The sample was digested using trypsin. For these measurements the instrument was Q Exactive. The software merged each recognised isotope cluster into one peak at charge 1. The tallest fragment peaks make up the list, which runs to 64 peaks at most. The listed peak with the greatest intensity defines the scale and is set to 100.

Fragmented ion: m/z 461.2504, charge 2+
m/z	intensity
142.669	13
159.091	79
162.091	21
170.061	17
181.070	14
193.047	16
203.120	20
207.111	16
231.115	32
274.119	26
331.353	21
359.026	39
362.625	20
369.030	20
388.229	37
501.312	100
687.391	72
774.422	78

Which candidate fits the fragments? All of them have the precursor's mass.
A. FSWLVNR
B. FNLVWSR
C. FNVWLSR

(A)
b and y ions with a match: 4 for A, 1 for B and 1 for C.

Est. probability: 99%
Assigned peaks: immonium W = 159.091, a2 = 207.111, SW internal = 274.119, y3 = 388.229, y4 = 501.312, y5 = 687.391, y6 = 774.422